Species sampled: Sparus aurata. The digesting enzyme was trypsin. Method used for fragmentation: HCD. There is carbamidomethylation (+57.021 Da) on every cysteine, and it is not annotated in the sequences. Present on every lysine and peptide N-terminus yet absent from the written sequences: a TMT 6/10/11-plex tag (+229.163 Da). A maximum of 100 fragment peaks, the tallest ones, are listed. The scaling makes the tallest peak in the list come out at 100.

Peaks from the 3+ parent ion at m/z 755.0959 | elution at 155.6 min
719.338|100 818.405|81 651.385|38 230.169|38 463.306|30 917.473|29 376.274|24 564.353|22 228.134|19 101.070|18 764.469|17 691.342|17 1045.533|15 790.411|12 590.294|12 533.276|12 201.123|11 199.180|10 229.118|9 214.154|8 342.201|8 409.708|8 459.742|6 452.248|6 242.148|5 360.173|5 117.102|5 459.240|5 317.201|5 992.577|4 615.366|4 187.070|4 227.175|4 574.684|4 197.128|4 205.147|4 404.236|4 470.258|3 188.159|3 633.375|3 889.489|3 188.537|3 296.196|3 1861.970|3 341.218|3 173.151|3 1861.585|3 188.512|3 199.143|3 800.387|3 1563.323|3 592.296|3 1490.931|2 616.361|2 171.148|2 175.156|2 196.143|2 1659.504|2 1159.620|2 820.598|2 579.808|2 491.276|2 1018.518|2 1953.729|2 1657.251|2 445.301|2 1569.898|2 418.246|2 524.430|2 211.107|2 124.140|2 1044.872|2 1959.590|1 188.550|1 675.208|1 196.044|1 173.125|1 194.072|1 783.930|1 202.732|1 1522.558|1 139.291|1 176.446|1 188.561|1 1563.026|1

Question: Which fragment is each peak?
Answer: {"y1 +K": 376.274, "y2 +S": 463.306, "y3 +T": 564.353, "y4 +S": 651.385, "y5 +I": 764.469, "y7 +DI": 992.577, "b1 +S": 317.201, "b2 +S": 404.236, "b3 +E": 533.276, "b4 +G": 590.294, "b5 +E": 719.338, "b6 +V": 818.405, "b7 +V": 917.473, "b8 +Q": 1045.533, "y2-H2O": 445.301, "y4-H2O": 633.375, "a5": 691.342, "a6": 790.411, "a7": 889.489, "internal VV-CO": 171.148, "internal IS-CO": 173.125, "internal EG": 187.070, "internal VV": 199.143, "internal LL-CO": 199.180, "internal IS": 201.123, "internal EV-H2O": 211.107, "internal QL-CO": 214.154, "internal LL": 227.175, "internal VQ": 228.134, "internal EV": 229.118, "internal QL": 242.148, "internal VQL": 341.218, "internal LLD": 342.201, "internal QLLD": 470.258, "Q immonium": 101.070, "whole tag": 230.169}

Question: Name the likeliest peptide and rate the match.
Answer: SSEGEVVQLLDIISTSK [0.99]